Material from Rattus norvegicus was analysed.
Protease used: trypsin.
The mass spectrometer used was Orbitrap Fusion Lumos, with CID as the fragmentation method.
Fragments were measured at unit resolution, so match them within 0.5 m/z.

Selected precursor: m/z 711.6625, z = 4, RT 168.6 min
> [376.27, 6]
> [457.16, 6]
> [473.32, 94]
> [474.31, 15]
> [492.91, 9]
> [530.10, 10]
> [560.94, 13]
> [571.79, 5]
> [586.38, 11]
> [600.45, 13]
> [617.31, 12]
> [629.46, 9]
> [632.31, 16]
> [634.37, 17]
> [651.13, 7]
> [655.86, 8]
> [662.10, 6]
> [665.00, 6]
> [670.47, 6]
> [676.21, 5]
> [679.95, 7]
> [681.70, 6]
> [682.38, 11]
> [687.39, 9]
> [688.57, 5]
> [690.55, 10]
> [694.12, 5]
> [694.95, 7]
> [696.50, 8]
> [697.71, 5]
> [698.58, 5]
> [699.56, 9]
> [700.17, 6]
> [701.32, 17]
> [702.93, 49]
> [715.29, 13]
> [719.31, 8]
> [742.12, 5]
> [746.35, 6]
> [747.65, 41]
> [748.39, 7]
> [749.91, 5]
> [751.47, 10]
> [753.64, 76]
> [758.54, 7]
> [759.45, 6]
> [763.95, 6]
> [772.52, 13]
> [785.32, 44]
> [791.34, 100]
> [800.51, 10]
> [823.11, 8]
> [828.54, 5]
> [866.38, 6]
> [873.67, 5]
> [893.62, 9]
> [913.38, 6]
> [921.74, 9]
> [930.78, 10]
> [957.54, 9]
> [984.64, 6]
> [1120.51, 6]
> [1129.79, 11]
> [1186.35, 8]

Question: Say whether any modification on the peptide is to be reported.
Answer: Yes, it bears a TMT 6/10/11-plex tag on the N-terminus, a TMT 6/10/11-plex tag on K15 and a TMT 6/10/11-plex tag on K19.

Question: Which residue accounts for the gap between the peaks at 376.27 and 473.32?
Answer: The match is proline (P): gap 97.05, residue mass 97.05.

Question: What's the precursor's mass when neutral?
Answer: Result 2842.621 Da; calc: (m/z − 1.00728) × 4.

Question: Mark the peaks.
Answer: y(1) 376.27, y(2) 473.32, y(3) 586.38, y(5) 2+ 530.10, y(9) 2+ 758.54, y(10) 2+ 823.11, y(11) 2+ 873.67, y(12) 2+ 930.78, y(14) 3+ 682.38, y(17) 3+ 791.34, b(4) 687.39, b(5) 800.51, b(7) 984.64, b(7) 2+ 492.91, b(9) 2+ 600.45, b(10) 2+ 665.00, b(14) 2+ 893.62, b(16) 2+ 1129.79, y(12)-H2O 2+ 921.74, b(10)-H2O 2+ 655.86, y(4) or y(8) 2+ 701.32, b(12) 2+ or a(5) 772.52, y(17) 2+ or b(17) 2+ 1186.35, y(2) iso1 474.31

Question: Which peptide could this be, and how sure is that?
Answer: (+229.16)-NETIILANTENTELK(+229.16)DLPK(+229.16)
Reliability: very strong

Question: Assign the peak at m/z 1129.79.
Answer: Assignment for m/z 1129.79: b(16) 2+, i.e. the first 16 residues (NETIILANTENTELKD), charge 2+.

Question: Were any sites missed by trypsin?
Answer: 1, namely after K15.